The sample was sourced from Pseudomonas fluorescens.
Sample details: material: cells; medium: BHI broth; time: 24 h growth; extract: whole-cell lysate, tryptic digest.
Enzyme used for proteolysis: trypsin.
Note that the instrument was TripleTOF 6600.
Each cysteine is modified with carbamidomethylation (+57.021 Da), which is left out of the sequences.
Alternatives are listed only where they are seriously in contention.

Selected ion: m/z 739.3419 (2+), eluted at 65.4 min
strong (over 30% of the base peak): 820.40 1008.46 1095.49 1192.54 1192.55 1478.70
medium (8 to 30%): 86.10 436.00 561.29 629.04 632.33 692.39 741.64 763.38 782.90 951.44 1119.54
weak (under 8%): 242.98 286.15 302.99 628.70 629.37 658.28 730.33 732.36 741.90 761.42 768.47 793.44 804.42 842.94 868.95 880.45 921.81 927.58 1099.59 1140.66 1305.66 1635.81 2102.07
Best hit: GDLPSGMGMASGELR - 0.99
Modifications: none; Formula: C59H100N18O22S2; Precursor error: -0.6 ppm; Share of listed intensity explained: 47%; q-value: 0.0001
Marked peaks: immonium L/I at 86.10, b3 at 286.15, y5 at 561.29, y6 at 632.33, b7 at 658.28, p-H2O(2+) at 730.33, y7 at 763.38, y8 at 820.40, y9 at 951.44, y10 at 1008.46, y11 at 1095.49, y12 at 1192.54